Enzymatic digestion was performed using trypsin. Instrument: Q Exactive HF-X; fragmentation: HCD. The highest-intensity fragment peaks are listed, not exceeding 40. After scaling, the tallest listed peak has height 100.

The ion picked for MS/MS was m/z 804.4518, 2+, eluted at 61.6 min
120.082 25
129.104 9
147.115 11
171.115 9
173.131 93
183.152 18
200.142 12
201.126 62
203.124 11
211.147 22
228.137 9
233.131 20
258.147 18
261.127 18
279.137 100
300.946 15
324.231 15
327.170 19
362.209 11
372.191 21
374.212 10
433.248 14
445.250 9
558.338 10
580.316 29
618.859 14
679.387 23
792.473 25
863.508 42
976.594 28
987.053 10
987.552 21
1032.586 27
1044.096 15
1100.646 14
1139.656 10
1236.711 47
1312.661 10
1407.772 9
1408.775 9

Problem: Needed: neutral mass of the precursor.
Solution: That works out to 1606.889 Da: (m/z − 1.00728) × 2.

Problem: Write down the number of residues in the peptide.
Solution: Residues: 15.

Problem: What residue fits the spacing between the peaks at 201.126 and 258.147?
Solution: The residue mass of glycine (G) is 57.021, which matches the gap of 57.021.

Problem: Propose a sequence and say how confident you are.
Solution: SIGNPYLALVFANTK
P(correct): 99%
Other possibilities: n/a

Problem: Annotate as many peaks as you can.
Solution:
m/z 173.131: a2
m/z 201.126: b2
m/z 1236.711: y11
m/z 863.508: y8
m/z 580.316: y5
m/z 976.594: y9
m/z 792.473: y7
m/z 120.082: imm. F
m/z 679.387: y6
m/z 372.191: b4
m/z 233.131: internal PY-CO
m/z 258.147: b3
m/z 261.127: internal PY
m/z 618.859: y11 2+
m/z 433.248: y4
m/z 362.209: y3
m/z 147.115: y1
m/z 374.212: internal PYL
m/z 1139.656: y10
m/z 558.338: internal PYLAL
m/z 1408.775: y13 iso1
m/z 445.250: internal PYLA
m/z 171.115: internal IG
m/z 129.104: y1-H2O
m/z 1407.772: y13

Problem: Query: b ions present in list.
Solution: b2, b3 and b4.

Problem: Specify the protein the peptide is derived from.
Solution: DEAD-box ATP-dependent RNA helicase CshB (cshB, A0AB35FYJ9, Leuconostoc gelidum), residues 243 to 257.

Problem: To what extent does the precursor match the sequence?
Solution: The mass error is +10.7 ppm, as the calculated m/z is 804.4432.